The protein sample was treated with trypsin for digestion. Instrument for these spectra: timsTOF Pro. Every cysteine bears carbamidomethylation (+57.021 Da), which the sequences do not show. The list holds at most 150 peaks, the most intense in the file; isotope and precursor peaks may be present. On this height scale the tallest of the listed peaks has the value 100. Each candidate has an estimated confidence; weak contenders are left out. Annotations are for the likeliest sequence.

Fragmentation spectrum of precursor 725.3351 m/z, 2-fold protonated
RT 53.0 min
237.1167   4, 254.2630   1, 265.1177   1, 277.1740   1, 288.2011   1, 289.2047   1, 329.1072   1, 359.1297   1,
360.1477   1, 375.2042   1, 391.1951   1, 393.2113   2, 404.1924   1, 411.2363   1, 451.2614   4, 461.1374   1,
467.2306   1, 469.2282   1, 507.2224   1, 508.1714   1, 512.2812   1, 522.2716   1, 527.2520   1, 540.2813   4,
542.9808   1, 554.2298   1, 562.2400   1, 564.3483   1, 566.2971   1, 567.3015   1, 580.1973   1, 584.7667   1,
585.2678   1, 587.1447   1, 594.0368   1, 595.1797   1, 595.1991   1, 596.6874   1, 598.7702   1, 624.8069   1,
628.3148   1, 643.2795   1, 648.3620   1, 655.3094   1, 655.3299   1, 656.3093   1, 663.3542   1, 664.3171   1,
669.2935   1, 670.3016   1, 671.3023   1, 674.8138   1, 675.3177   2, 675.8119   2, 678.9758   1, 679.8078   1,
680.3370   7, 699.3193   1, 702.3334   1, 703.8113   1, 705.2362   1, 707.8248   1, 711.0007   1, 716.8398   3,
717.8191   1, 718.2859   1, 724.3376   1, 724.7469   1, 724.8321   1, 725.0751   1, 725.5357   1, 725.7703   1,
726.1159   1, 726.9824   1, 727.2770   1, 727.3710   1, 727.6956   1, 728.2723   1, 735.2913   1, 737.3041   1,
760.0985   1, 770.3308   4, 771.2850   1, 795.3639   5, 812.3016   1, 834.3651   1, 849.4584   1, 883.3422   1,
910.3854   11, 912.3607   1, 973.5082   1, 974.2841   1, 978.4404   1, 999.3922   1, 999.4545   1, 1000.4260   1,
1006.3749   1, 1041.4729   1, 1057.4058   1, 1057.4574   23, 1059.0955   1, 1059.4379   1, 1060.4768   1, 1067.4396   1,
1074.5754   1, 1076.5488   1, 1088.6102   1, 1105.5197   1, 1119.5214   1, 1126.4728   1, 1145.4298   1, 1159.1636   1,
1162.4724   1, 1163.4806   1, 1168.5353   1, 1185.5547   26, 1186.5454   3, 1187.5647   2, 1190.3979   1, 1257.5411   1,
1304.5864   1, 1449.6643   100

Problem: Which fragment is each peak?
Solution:
288.2011 → y2 +LR
451.2614 → y3 +Y
566.2971 → y4 +D
680.3370 → y5 +N
795.3639 → y6 +D
910.3854 → y7 +D
1057.4574 → y8 +F
1185.5547 → y9 +K
674.8138 → y10++ +Y
265.1177 → b2 +TY
393.2113 → b3 +K
540.2813 → b4 +F
655.3094 → b5 +D
770.3308 → b6 +D
999.3922 → b8 +ND
1162.4724 → b9 +Y
1168.5353 → y9-NH3
584.7667 → y9-NH3++
375.2042 → b3-H2O
522.2716 → b4-H2O
1145.4298 → b9-NH3
1257.5411 → b10-H2O
1449.6643 → precursor
391.1951 → KFD internal
567.3015 → y4 M+1
585.2678 → y9-NH3++ M+1
656.3093 → b5 M+1
1163.4806 → b9 M+1

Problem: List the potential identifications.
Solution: TYKFDDNDYLR (prob. 0.99)

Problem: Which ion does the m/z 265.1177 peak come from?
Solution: m/z 265.1177 is identified as b2, representing the first 2 residues (TY), charge 1+.

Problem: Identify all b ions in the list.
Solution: b2, b3, b4, b5, b6, b8 and b9.